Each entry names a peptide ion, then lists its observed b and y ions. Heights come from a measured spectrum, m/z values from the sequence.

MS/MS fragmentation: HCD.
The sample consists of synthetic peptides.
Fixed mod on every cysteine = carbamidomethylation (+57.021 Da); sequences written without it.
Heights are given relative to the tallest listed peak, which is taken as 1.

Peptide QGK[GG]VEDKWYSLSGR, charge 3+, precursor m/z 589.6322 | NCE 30
175.1190/0.04 y1
186.0873/0.02 b2
232.1404/0.04 y2
319.1725/0.18 y3
341.6796/0.03 y6^2
428.2252/0.04 b3
432.2565/0.22 y4
434.7192/0.04 y7^2
498.7667/0.10 y8^2
519.2885/0.97 y5
543.2723/0.01 b8^2
556.2802/0.11 y9^2
620.8015/0.15 y10^2
656.3362/0.02 b5
670.3357/0.22 y11^2
682.3519/1.00 y6
768.3781/0.03 b12^2
771.3632/0.02 b6
791.4046/0.06 y12^2
819.9153/0.08 y13^2
868.4312/0.36 y7
899.4581/0.02 b7
996.5261/0.02 y8
1111.5531/0.02 y9

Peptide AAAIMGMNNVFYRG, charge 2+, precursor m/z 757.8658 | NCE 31
143.0815/0.20 b2
214.1186/0.80 b3
232.1404/0.09 y2
327.2027/0.28 b4
395.2037/0.12 y3
458.2432/0.04 b5
515.2646/0.04 b6
542.2722/0.27 y4
594.7681/0.05 y10^2
641.3406/0.08 y5
646.3051/0.01 b7
651.3101/0.02 y11^2
755.3835/0.13 y6
869.4265/0.25 y7
1000.4669/0.17 y8
1057.4884/1.00 y9
1188.5288/0.97 y10
1301.6129/0.08 y11
1372.6500/0.03 y12

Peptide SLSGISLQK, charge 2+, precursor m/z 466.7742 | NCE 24
147.1128/0.02 y1
201.1234/0.29 b2
275.1714/0.02 y2
288.1554/0.04 b3
345.1768/0.01 b4
366.7162/0.04 y7^2
423.2582/0.02 y8^2
458.2609/0.09 b5
475.2875/0.09 y4
588.3715/0.03 y5
645.3930/0.13 y6
732.4250/1.00 y7

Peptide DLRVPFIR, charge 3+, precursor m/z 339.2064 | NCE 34
175.1190/0.55 y1
193.1133/0.18 b3^2
218.1394/0.01 y3^2
229.1183/0.02 b2
266.6657/0.13 y4^2
288.2030/0.52 y2
291.1739/0.04 b5^2
385.2194/1.00 b3
394.2505/0.24 y6^2
435.2714/0.68 y3
450.7925/0.34 y7^2
484.2878/0.29 b4
532.3242/0.53 y4
631.3926/0.05 y5

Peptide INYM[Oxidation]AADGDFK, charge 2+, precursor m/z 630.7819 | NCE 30
147.1128/0.55 y1
228.1343/0.93 b2
294.1812/0.65 y2
391.1976/0.21 b3
435.6867/0.08 y8^2
466.2296/0.27 y4
517.2184/0.41 y9^2
581.2566/0.33 y5
652.2937/0.40 y6
723.3308/1.00 y7
870.3662/0.49 y8
1033.4296/0.68 y9
1147.4724/0.27 y10

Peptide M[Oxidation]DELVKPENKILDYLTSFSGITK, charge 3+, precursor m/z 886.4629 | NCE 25
248.1605/0.40 y2
392.1122/0.40 b3
505.1963/0.20 b4
604.2647/0.40 b5
657.3421/0.80 b11^2
713.8842/0.60 b12^2
739.3985/0.60 y7
771.3976/1.00 b13^2
840.4462/1.00 y8
852.9293/0.40 b14^2
909.4713/0.60 b15^2
953.5302/0.60 y9
959.9952/0.40 b16^2
963.5146/0.40 y17^2
1027.5620/0.20 y18^2
1116.5935/0.60 y10
1205.6141/0.20 b21^2
1231.6205/0.40 y11
1344.7046/0.60 y12

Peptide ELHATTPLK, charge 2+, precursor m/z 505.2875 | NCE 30
147.1128/0.36 y1
226.1186/0.03 b4^2
243.1339/0.02 b2
260.1969/0.07 y2
357.2496/0.25 y3
375.6927/0.01 b7^2
380.1928/0.22 b3
384.2242/1.00 y7^2
440.7662/0.10 y8^2
451.2299/0.09 b4
458.2973/0.07 y4
552.2776/0.03 b5
559.3450/0.16 y5
630.3821/0.45 y6
653.3253/0.11 b6
767.4410/0.17 y7
863.4622/0.05 b8

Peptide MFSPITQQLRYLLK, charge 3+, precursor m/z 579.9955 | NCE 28
147.1128/0.04 y1
260.1969/0.04 y2
279.1162/0.15 b2
366.1482/0.06 b3
581.8508/0.08 y9^2
638.3928/0.06 y10^2
686.9192/0.51 y11^2
730.4352/1.00 y12^2
803.9694/0.36 y13^2
1061.6466/0.01 y8
1162.6942/0.03 y9

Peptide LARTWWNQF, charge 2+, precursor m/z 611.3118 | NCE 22
166.0863/0.32 y1
294.1448/0.26 y2
341.2296/0.16 b3
407.7216/0.07 b6^2
408.1878/0.24 y3
442.2773/0.10 b4
464.7430/0.22 b7^2
528.7723/1.00 b8^2
628.3566/0.38 b5
814.4359/0.74 b6
928.4788/0.67 b7
1037.4951/0.06 y7
1056.5374/0.27 b8

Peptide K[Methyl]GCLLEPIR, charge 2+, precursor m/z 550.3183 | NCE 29
175.1190/0.70 y1
200.1394/0.06 b2
358.1940/0.03 b6^2
360.1700/0.08 b3
385.2558/0.92 y3
406.7204/0.05 b7^2
450.7522/0.02 y7^2
473.2541/0.13 b4
514.2984/0.18 y4
586.3381/0.19 b5
627.3824/0.33 y5
715.3807/1.00 b6
740.4665/0.18 y6
812.4335/0.06 b7
900.4971/0.23 y7
925.5176/0.43 b8
957.5186/0.64 y8

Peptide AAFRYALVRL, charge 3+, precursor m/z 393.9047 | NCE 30
132.1019/0.02 y1
143.0815/0.11 b2
288.2030/0.02 y2
387.2714/0.17 y3
445.7822/0.06 y7^2
446.2510/0.03 b4
500.3555/0.15 y4
519.3163/1.00 y8^2
554.8349/0.74 y9^2
571.3926/0.07 y5
609.3143/0.05 b5
680.3515/0.04 b6
734.4559/0.11 y6

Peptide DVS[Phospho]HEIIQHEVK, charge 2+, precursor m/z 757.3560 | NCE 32
147.1128/0.44 y1
215.1026/0.09 b2
246.1812/0.99 y2
375.2238/0.38 y3
512.2827/0.70 y4
519.1599/0.06 b4
566.8091/0.99 y9^2
570.2477/0.15 b9^2
634.7690/0.53 b10^2
640.3413/0.53 y5
648.2025/0.23 b5
650.3083/0.21 y10^2
684.3032/0.12 b11^2
753.4254/0.92 y6
761.2866/0.21 b6
866.5094/1.00 y7
874.3706/0.15 b7
995.5520/0.99 y8
1002.4292/0.11 b8
1132.6110/0.20 y9
1268.5308/0.04 b10